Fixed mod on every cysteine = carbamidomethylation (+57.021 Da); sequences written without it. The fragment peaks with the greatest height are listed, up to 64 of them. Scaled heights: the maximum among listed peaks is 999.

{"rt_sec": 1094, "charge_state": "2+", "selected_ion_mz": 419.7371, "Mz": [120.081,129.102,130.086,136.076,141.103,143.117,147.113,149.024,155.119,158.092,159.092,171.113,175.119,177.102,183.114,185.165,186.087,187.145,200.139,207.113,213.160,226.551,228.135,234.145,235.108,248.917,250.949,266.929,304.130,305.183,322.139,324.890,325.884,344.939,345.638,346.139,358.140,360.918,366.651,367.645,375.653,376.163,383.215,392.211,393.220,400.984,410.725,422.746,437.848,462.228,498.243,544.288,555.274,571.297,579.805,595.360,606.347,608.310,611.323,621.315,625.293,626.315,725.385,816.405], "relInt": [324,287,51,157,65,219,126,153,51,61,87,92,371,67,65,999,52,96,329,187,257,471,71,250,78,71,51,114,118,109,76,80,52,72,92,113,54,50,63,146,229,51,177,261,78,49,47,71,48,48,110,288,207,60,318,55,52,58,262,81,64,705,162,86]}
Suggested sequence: LVAYSASK
Probability correct: 0.99
Next best: n/a
Modifications: none | Molecular formula: C38H63N9O12 | Monoisotopic mass: 837.4596 Da | Explained intensity: 39% | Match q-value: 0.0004
Peaks accounted for:
m/z 129.10: y(1)-H2O
m/z 130.09: y(1)-NH3
m/z 136.08: immonium Y
m/z 147.11: y(1)
m/z 185.17: a(2)
m/z 213.16: b(2)
m/z 234.15: y(2)
m/z 304.13: internal-AYS-H2O
m/z 305.18: y(3)
m/z 322.14: internal-AYS
m/z 392.21: y(4)
m/z 555.27: y(5)
m/z 608.31: y(6)-H2O
m/z 626.32: y(6)
m/z 725.39: y(7)

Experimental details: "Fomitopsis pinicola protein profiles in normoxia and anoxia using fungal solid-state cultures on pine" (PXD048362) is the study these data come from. The sample analysed here came from Fomitopsis pinicola. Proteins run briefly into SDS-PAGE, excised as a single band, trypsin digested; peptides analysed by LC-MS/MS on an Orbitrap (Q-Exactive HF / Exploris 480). Digest: trypsin. The instrument in this experiment was Orbitrap Exploris 480.